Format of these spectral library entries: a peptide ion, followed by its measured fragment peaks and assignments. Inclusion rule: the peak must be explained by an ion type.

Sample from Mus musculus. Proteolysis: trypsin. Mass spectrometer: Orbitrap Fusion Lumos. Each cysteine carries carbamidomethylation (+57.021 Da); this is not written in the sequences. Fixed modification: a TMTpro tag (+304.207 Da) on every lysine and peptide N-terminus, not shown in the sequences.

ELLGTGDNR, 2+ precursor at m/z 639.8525
112.086   6 (imm. R-NH3)
158.092   13 (y1-NH3)
175.118   32 (y1)
216.097   6 (int GTG)
272.135   29 (y2-NH3)
289.161   100 (y2)
305.214   18 (cleaved tag)
434.256   26 (b1)
547.340   16 (b2)
602.253   6 (y6-NH3)
619.278   9 (y6)
660.424   8 (b3)
717.447   5 (b4)
845.446   18 (y8)
990.540   5 (b7)
Match confidence: 0.99

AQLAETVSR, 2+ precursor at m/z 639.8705
158.092   18 (y1-NH3)
175.118   100 (y1)
245.124   17 (y2-NH3)
262.151   17 (y2)
305.214   68 (cleaved tag)
348.256   15 (a1)
376.252   36 (b1)
462.267   48 (y4)
504.310   44 (b2)
617.397   73 (b3)
662.349   17 (y6)
688.431   16 (b4)
Match confidence: 0.99

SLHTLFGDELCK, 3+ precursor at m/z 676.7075
110.071   50 (imm. H)
120.080   12 (imm. F)
305.213   23 (cleaved tag)
320.123   8 (int FGD)
392.245   32 (b1)
451.318   54 (y1)
477.334   11 (a2)
487.319   9 (b2-H2O)
505.329   82 (b2)
611.349   43 (y2)
614.392   11 (a3)
642.387   95 (b3)
715.440   16 (a4)
724.429   21 (y3)
725.424   91 (b4-H2O)
743.435   100 (b4)
838.508   23 (b5-H2O)
856.519   19 (b5)
1003.587   9 (b6)
1025.520   17 (y6)
1157.624   11 (b8-H2O)
1172.588   12 (y7)
1175.635   23 (b8)
Match confidence: 0.99

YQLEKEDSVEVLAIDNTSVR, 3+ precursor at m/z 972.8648
136.075   11 (imm. Y)
158.092   10 (y1-NH3)
175.118   100 (y1)
305.214   35 (cleaved tag)
440.282   13 (a1)
468.278   26 (b1)
576.309   83 (y5)
596.336   18 (b2)
691.337   15 (y6)
709.421   11 (b3)
804.424   15 (y7)
875.458   18 (y8)
988.540   19 (y9)
1087.610   20 (y10)
1216.652   21 (y11)
1402.751   60 (y13)
1514.834   15 (b7)
1517.788   12 (y14)
1601.864   10 (b8)
1829.976   28 (b10)
1929.043   11 (b11)
Match confidence: 0.99

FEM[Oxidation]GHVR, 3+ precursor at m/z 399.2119
110.071   67 (imm. H)
120.081   59 (imm. F)
158.092   12 (y1-NH3)
167.092   12 (int GH-CO)
175.119   72 (y1)
195.087   29 (int GH)
206.126   30 (y3²⁺)
209.139   10 (int HV-CO)
234.637   12 (y4²⁺)
237.134   8 (int HV)
257.161   14 (y2-NH3)
274.187   51 (y2)
294.155   11 (int GHV)
305.214   75 (cleaved tag)
394.219   11 (y3-NH3)
411.246   31 (y3)
424.287   61 (a1)
451.240   9 (y4-NH3)
452.282   100 (b1)
468.267   60 (y4)
551.304   56 (y5-CH4SO)
553.329   15 (a2)
581.324   43 (b2)
680.346   36 (y6-CH4SO)
Match confidence: 0.99

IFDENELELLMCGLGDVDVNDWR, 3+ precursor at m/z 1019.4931
120.080   6 (imm. F)
175.118   12 (y1)
215.138   4 (int EL-CO)
218.059   4 (int CG)
226.082   5 (int EN-H2O)
243.133   8 (int EL)
244.092   11 (int EN)
245.076   4 (int DE)
305.213   10 (cleaved tag)
344.171   6 (y2-NH3)
361.197   59 (y2)
390.303   3 (a1)
418.297   23 (b1)
565.365   14 (b2)
680.392   26 (b3)
689.334   18 (y5)
804.359   7 (y6)
809.436   34 (b4)
903.428   14 (y7)
923.476   19 (b5)
1024.520   5 (a6)
1052.519   100 (b6)
1075.478   18 (y9)
1165.602   10 (b7)
1245.582   9 (y11)
1294.646   30 (b8)
1405.609   7 (y12)
1407.727   8 (b9)
Match confidence: 0.99